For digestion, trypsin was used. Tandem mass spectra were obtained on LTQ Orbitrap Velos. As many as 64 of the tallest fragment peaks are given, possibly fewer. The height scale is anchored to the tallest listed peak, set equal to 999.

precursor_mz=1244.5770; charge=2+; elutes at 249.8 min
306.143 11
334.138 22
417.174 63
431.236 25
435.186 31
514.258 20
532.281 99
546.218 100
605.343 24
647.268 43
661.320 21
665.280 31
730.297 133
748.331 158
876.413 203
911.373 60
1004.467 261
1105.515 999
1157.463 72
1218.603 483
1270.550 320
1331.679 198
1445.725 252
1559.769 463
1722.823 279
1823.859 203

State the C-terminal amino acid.
Residue: arginine (R).

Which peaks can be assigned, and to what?
431.24 y3 | 532.28 y4 | 661.32 y5 | 876.41 y7 | 1004.47 y8 | 1105.52 y9 | 1218.60 y10 | 1331.68 y11 | 1445.73 y12 | 1559.77 y13 | 1722.82 y14 | 1823.86 y15 | 334.14 b3 | 435.19 b4 | 665.28 b6 | 1157.46 b10 | 1270.55 b11 | 417.17 b4-H2O | 546.22 b5-H2O | 647.27 b6-H2O | 911.37 b8-H2O | 306.14 a3

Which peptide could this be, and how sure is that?
(+42.01)-SGFTETTYNNLITQQSETQQR, probability 0.99

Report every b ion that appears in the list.
b3, b4, b6, b10 and b11.

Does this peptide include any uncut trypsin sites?
None present.